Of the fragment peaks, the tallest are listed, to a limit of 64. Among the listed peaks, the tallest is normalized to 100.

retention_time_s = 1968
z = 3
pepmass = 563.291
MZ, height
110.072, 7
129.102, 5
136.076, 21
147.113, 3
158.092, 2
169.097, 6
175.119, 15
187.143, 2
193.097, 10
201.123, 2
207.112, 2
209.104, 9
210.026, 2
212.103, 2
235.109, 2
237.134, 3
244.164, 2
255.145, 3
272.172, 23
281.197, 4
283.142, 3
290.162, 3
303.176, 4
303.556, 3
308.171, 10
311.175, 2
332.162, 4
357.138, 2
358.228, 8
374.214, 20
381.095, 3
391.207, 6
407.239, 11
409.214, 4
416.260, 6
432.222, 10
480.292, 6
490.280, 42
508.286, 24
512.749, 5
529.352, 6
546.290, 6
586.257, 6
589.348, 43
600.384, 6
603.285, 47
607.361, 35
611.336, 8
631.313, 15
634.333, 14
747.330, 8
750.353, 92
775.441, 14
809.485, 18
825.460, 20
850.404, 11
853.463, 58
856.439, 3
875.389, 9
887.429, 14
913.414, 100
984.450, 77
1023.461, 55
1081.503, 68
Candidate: HAVVTVPAYFNDAQR
Confidence: confident
Mods: none | Formula: C76H114N22O22 | Calculated mass: 1686.8478 Da | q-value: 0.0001 | Precursor neutral mass: 1686.851 Da
Interpreted peaks: 110.07 [imm(H)] | 136.08 [imm(Y)] | 158.09 [y1-NH3] | 169.10 [PA internal] | 175.12 [y1] | 201.12 [VT internal] | 207.11 [AY-CO internal] | 209.10 [b2] | 235.11 [AY internal] | 290.16 [b3-H2O] | 303.18 [y2] | 308.17 [b3] | 332.16 [PAY internal] | 374.21 [y3] | 407.24 [b4] | 480.29 [a5] | 490.28 [b5-H2O] | 508.29 [b5] | 586.26 [y5-NH3] | 589.35 [b6-H2O] | 603.29 [y5] | 607.36 [b6] | 750.35 [y6] | 775.44 [b8] | 913.41 [y7] | 984.45 [y8] | 1081.50 [y9]

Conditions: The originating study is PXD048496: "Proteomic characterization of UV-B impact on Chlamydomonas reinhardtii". organism=Chlamydomonas reinhardtii. Cells disrupted with glass beads; membrane-enriched pellet solubilized in SDS/Laemmli, stacked in NuPAGE gel, in-gel trypsin digestion; nanoLC-MS/MS on a C18 column with 120-min gradient, Q Exactive HF, label-free. Recorded for this sample: material: cells, membrane-enriched pellet; treatment: UV-B; time: 16 h; medium: High Salt Medium. The sample was digested using trypsin. Source instrument: Q Exactive HF.